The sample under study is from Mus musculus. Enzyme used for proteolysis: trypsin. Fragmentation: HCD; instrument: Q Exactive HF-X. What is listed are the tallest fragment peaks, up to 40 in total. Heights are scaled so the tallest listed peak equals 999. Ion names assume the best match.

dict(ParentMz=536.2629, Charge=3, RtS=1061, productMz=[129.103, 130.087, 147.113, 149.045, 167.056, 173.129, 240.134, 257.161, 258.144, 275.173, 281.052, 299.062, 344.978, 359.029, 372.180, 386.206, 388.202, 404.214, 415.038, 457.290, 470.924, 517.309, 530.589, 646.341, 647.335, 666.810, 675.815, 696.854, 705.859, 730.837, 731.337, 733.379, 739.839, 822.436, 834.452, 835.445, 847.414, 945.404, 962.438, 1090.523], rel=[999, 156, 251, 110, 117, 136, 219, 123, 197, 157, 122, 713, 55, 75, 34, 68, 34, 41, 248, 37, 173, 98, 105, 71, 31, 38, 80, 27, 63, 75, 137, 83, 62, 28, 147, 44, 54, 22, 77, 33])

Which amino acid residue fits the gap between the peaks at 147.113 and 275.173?
The interval measures 128.060 and matches glutamine (Q), residue mass 128.059.

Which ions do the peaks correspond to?
y(1)-H2O = 129.103 | y(1)-NH3 = 130.087 | y(1) = 147.113 | b(2)-NH3 = 240.134 | b(2) = 257.161 | y(2)-NH3 = 258.144 | y(2) = 275.173 | int. ELE = 372.180 | y(3)-H2O = 386.206 | b(3) = 388.202 | y(3) = 404.214 | prec-NH3+++ = 530.589 | y(5) = 646.341 | b(11)++ = 666.810 | y(11)++ = 675.815 | b(12)++ = 730.837 | y(12)-NH3++ = 731.337 | y(6) = 733.379 | y(12)++ = 739.839 | y(7) = 847.414 | y(8) = 962.438

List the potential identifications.
KQMEKDNSELEQK (very high)

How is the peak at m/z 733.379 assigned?
m/z 733.379, ion y(6), the last 6 residues (SELEQK), charge 1+.

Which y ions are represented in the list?
y1, y2, y3, y5, y6, y7, y8, y11 and y12.

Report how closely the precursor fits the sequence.
Calculated m/z 536.2629 implies an error of 0.0 ppm.